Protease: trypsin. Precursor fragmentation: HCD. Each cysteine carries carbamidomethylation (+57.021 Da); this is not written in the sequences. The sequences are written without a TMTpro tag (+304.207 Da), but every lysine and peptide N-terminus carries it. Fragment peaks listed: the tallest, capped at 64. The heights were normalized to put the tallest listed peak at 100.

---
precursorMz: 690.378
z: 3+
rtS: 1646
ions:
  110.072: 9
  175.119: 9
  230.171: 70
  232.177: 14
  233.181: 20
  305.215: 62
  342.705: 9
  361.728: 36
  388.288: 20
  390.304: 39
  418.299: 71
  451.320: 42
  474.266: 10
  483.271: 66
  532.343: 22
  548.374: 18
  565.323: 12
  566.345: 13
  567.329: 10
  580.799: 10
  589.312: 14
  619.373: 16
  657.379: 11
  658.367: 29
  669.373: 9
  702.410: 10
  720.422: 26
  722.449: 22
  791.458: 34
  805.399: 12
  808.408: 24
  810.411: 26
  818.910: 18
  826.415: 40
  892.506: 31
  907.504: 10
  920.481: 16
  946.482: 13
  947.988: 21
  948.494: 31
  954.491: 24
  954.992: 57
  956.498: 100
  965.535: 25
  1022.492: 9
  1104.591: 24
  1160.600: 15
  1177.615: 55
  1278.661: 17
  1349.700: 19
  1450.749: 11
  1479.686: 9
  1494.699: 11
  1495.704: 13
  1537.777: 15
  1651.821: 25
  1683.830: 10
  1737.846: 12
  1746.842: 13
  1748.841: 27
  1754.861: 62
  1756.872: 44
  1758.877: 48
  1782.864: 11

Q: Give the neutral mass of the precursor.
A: 2068.112 Da, from (m/z − 1.00728) × 3.

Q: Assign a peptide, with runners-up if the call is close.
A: INSTATPDQDRDK (prob. 99%)

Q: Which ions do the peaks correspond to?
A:
ion	m/z
cleaved tag	305.215
y3(2+)	361.728
a1	390.304
b1	418.299
y1	451.320
y5-18(2+)	474.266
y5(2+)	483.271
b2	532.343
y2	566.345
y7-17(2+)	580.799
y7(2+)	589.312
b3	619.373
b4-18	702.410
b4	720.422
y3	722.449
b5	791.458
y12(2+)	826.415
b6	892.506
y5	965.535
b8	1104.591
y7	1177.615
y8	1278.661
y9	1349.700
y10	1450.749
y11	1537.777
y12	1651.821

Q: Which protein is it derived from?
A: STE20-like serine/threonine-protein kinase (SLK, Q9H2G2, Homo sapiens), residues 1092 to 1104.

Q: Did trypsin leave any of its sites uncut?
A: Cleavage was missed after R11, for a total of 1.

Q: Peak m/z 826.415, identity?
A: It is y12(2+) at m/z 826.415: the last 12 residues (NSTATPDQDRDK), charge 2+.

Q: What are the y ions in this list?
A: y1, y2, y3, y5, y7, y8, y9, y10, y11 and y12.